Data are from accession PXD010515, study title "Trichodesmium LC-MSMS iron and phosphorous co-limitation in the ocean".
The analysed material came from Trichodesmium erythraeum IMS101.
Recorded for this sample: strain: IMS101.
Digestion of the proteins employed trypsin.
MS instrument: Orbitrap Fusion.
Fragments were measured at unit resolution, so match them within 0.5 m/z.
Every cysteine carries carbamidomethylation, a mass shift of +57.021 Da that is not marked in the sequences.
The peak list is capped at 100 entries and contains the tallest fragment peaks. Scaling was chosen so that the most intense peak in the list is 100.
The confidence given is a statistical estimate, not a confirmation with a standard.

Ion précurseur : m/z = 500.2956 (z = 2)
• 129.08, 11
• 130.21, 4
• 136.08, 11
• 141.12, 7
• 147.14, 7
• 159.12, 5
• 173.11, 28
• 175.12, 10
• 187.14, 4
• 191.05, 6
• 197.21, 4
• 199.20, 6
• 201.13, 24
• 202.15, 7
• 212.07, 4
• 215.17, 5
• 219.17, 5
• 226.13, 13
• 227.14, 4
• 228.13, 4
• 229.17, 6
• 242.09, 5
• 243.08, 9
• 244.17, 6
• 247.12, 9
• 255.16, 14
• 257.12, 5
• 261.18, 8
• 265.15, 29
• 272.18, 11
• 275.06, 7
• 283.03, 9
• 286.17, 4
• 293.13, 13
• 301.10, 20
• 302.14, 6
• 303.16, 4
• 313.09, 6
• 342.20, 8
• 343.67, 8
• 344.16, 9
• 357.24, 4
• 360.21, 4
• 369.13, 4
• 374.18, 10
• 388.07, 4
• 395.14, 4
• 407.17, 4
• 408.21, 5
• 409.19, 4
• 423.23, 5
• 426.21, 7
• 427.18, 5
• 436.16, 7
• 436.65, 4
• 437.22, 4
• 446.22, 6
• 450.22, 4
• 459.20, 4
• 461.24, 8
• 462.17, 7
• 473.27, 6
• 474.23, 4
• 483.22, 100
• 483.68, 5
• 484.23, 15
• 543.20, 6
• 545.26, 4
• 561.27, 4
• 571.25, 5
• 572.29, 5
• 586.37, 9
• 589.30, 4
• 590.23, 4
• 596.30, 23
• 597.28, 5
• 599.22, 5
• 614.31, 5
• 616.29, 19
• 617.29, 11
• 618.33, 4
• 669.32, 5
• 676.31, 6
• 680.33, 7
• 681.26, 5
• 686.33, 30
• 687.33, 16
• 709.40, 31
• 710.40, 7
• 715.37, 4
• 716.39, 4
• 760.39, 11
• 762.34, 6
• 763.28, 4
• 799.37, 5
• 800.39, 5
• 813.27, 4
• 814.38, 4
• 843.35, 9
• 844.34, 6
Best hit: SLLPQSLNK (0.90)
Chemical formula: C44H78N12O14
Mass error: +0.6 ppm
Explained intensity: 19%
Cleavages seen: 7 of 8
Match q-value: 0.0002
From protein: Uncharacterized protein (Tery_2343, Q112L1)
Observed mass: 998.577 Da
Order not fixed by the main ion series: S1-L2
Fragment ions: 129.08: y1-H2O, 147.14: y1, 173.11: a2, 201.13: b2, 243.08: y2-H2O, 261.18: y2, 374.18: y3, 461.24: y4, 571.25: y5-H2O, 589.30: y5, 686.33: y6, 687.33: y6 isotope, 799.37: y7